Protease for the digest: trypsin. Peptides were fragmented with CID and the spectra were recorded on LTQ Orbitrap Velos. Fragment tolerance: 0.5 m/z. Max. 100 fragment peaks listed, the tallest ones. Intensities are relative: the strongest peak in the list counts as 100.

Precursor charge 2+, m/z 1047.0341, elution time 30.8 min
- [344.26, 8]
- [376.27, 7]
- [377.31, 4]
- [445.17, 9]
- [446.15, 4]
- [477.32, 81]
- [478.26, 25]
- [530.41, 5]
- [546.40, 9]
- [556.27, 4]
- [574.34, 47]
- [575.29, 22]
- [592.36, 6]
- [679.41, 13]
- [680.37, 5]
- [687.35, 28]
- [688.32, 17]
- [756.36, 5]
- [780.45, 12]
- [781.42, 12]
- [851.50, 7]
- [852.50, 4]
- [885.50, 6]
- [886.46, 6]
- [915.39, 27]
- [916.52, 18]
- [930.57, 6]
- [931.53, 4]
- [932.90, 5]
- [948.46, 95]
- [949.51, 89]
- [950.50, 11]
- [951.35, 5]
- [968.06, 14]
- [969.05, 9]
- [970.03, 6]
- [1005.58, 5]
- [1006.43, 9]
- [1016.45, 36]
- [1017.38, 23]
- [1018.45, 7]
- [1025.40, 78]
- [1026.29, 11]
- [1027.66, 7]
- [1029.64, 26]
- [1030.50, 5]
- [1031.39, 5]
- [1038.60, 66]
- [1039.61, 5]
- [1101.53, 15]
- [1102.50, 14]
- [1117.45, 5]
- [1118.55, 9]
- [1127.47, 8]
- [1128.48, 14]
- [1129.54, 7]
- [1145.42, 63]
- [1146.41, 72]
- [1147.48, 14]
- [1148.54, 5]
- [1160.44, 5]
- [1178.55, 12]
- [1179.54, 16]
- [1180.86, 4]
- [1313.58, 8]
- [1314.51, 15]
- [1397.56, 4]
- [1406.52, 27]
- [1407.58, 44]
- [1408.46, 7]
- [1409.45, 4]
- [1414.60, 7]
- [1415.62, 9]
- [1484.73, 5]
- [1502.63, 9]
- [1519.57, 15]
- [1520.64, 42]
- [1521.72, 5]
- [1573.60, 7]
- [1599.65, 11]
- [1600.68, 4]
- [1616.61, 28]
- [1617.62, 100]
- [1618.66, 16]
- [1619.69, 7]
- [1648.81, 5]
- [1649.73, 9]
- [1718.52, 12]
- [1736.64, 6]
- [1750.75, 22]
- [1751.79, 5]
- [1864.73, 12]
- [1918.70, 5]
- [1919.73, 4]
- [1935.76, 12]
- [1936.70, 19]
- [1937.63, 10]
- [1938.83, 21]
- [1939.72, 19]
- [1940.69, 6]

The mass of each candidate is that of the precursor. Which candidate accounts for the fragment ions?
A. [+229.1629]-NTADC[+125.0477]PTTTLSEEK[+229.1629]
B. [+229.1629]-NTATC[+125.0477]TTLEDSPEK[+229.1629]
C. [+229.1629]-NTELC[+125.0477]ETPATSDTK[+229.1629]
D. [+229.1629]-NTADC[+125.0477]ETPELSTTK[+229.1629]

Answer C: [+229.1629]-NTELC[+125.0477]ETPATSDTK[+229.1629].

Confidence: firm, 99%
Peak labels:
  344.26 b1
  376.27 y1
  445.17 b2
  477.32 y2
  478.26 y2 M+1
  546.40 a3
  556.27 b3-18
  574.34 b3
  592.36 y3
  679.41 y4
  680.37 y4 M+1
  687.35 b4
  780.45 y5
  851.50 y6
  852.50 y6 M+1
  915.39 b5
  916.52 b5 M+1
  930.57 y7-18
  948.46 y7
  1016.45 a6
  1117.45 a7
  1127.47 b7-18
  1128.48 b7-17
  1129.54 b7-17 M+1
  1145.42 b7
  1160.44 y9-18
  1178.55 y9
  1313.58 b9
  1397.56 b10-17
  1406.52 y10
  1414.60 b10
  1484.73 b11-17
  1502.63 y11-17
  1519.57 y11
  1599.65 b12-17
  1600.68 b12-17 M+1
  1616.61 b12
  1648.81 y12